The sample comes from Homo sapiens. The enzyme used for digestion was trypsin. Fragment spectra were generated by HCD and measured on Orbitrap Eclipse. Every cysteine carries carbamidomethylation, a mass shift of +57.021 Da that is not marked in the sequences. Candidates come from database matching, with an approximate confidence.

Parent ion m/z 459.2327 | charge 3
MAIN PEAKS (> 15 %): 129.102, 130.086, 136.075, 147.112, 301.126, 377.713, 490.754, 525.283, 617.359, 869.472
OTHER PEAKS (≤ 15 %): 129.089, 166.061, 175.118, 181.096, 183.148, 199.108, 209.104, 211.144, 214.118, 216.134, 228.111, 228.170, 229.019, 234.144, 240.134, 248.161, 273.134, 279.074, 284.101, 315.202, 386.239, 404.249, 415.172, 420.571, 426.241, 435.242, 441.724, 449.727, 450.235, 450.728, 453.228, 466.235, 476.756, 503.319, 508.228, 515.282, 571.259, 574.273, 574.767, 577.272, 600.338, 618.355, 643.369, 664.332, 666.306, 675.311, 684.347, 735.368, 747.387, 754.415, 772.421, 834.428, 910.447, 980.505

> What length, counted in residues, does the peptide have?
Length: 11 residues.

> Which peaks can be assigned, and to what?
ion	m/z
y1-H2O	129.102
y1-NH3	130.086
imm(Y)	136.075
y1	147.112
b2	209.104
y2	248.161
precursor-H2O+++	453.228
b4	466.235
b8++	508.228
y5-H2O	600.338
y5	618.355
y6	747.387
y7	910.447

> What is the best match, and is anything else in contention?
HAEKYEQEITK (confidence 0.99)
Likely interfering peptide: YHNVGLSK (2+, m/z 459.24): y2 234.144, y4 404.249, b3 415.172, y5 503.319, b5 571.259, y6 617.359, b6 684.347, y7 754.415